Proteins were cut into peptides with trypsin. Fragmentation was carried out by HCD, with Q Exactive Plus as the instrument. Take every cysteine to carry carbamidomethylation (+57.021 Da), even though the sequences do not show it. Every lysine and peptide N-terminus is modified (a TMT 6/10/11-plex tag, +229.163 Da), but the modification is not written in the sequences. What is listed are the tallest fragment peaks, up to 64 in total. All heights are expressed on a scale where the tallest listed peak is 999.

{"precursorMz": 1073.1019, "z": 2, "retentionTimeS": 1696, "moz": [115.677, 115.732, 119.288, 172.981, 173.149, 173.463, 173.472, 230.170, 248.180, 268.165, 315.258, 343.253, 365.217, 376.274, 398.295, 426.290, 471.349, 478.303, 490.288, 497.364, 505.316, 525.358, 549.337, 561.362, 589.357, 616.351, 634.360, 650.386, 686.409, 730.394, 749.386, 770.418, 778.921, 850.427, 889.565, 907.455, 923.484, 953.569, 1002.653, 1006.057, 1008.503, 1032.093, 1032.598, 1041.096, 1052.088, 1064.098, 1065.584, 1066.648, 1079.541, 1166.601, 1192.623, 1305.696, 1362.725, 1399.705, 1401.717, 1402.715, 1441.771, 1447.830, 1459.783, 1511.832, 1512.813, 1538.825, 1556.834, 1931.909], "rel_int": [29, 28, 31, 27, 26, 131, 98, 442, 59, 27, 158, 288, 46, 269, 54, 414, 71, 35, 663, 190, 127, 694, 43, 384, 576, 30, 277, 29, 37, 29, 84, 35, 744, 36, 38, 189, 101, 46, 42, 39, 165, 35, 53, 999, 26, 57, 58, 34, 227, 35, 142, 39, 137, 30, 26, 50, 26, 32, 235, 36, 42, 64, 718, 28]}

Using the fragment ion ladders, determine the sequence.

A precursor at m/z 1073.1019 with charge 2+ means a neutral mass of 2144.189 Da.

The y series goes from the C-terminus, and its starting value is water plus a proton (19.018):
y1 376.274: +357.256 = K(+229.16)
y2 505.316: +129.042 = E
y3 634.360: +129.044 = E
y4 749.386: +115.026 = D
y5 850.427: +101.041 = T
y6 907.455: +57.028 = G
y7 1008.503: +101.048 = T
y8 1079.541: +71.038 = A
y9 1192.623: +113.082 = L/I
y10 1305.696: +113.073 = L/I
y11 1362.725: +57.029 = G
y12 1459.783: +97.058 = P
y13 1556.834: +97.051 = P
MH+ minus the last y ion: 588.36 = a gap that this step does not resolve

b ions read from the N-terminal end; the starting point is a proton (1.007):
b1 343.253: +342.246 = L/I with the terminal +229.16
b2 490.288: +147.035 = M(+15.99)
b3 589.357: +99.069 = V
b4 686.409: +97.052 = P
b 953.569: +267.160 = a gap that this step does not resolve
b 1066.648: +113.079 = L/I
b 1511.832: +445.184 = a gap that this step does not resolve
From: last b ion; to: whole peptide (MH+ - H2O); difference: 615.35 = a gap that this step does not resolve

The matched peptide is LM[Oxidation]VPPGLLATGTDEEK, calculated mass 2144.180 Da. Caveat: nothing in these steps tells L from I.

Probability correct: 90%
Fragment annotation:
ion	m/z
cleaved tag	230.170
internal-PGL	268.165
a1	315.258
b1	343.253
internal-PPGL	365.217
y1	376.274
b2-CH4SO	426.290
internal-PPGLL	478.303
b2	490.288
y2	505.316
b3-CH4SO	525.358
internal-PPGLLA	549.337
a3	561.362
b3	589.357
y3-H2O	616.351
y3	634.360
b4	686.409
y12++	730.394
y4	749.386
y13++	778.921
y5	850.427
b7-CH4SO	889.565
y6	907.455
b7	953.569
b8-CH4SO	1002.653
y7	1008.503
precursor-CH4SO++	1041.096
precursor-H2O++	1064.098
b8	1066.648
y8	1079.541
y9	1192.623
y10	1305.696
y11	1362.725
y12-H2O	1441.771
b13-CH4SO	1447.830
y12	1459.783
b13	1511.832
y13-H2O	1538.825
y13	1556.834